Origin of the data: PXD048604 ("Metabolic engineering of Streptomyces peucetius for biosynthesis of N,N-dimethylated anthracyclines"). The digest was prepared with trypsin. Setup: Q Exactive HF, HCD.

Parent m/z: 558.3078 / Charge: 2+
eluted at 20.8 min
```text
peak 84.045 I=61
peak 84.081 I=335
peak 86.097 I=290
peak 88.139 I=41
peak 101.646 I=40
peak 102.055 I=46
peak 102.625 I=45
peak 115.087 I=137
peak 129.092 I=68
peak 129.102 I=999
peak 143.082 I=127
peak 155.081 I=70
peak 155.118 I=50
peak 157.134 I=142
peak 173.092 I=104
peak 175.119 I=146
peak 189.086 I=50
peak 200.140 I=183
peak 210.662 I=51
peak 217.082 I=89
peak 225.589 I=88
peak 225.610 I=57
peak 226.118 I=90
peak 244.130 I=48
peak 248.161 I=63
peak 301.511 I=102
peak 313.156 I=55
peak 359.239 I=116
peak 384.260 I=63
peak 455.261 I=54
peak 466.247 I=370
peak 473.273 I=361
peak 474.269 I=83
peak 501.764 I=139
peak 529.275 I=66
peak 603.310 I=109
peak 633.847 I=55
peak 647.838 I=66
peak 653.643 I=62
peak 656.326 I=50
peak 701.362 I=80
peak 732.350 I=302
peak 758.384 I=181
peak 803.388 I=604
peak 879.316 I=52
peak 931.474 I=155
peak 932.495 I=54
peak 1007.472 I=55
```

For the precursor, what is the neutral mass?
Computed: 1114.601 Da. Method: (m/z − 1.00728) × 2.

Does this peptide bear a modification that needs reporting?
The answer is no.

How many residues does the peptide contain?
Peptide length = 10 residues.

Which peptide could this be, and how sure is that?
LAKAEEDIAR
Confidence: 0.99
Lower-ranked matches: none close

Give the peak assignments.
y1 (175.12), y3 (359.24), y4 (474.27), y5 (603.31), y6 (732.35), y7 (803.39), y8 (931.47), y8(2+) (466.25), y9(2+) (501.76), b4 (384.26), a2 (157.13), E-H2O immonium (84.05), K-NH3 immonium (84.08), L/I immonium (86.10), E immonium (102.06)

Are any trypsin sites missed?
Uncut after K3; total 1.